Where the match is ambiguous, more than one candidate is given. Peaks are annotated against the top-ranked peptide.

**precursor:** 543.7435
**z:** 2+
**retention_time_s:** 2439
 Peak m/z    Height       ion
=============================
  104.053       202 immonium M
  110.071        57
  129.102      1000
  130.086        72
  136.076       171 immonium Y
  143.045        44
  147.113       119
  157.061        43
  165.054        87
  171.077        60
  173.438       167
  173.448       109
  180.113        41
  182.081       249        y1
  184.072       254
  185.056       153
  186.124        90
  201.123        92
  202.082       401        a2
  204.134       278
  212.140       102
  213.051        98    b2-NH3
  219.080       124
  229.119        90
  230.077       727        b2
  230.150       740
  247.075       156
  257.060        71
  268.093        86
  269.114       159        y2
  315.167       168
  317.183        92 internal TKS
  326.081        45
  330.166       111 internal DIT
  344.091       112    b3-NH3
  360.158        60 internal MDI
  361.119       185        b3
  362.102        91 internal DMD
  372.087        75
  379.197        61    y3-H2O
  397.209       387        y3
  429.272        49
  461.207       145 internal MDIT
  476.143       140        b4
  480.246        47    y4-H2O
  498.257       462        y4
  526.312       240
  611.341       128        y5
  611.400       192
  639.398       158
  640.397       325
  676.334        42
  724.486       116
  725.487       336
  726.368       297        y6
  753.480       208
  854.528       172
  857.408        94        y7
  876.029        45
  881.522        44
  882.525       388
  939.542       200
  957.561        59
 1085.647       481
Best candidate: NDMDITKSY
Conf.: secure
Calculated monoisotopic mass: 1085.4699 Da
Precursor error: +2.3 ppm
Matched intensity: 37%
Bonds covered: 7 of 8
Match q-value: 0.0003
Measured neutral mass: 1085.472 Da

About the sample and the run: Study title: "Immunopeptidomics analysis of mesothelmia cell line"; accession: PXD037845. The sample was prepared from Homo sapiens. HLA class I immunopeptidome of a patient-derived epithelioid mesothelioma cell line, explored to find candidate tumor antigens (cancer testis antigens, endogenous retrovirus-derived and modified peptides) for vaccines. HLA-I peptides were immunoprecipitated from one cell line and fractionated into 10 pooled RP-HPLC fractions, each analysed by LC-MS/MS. Peptides analyzed as is, no protease digest. The experiment used Orbitrap Fusion as its mass spectrometer.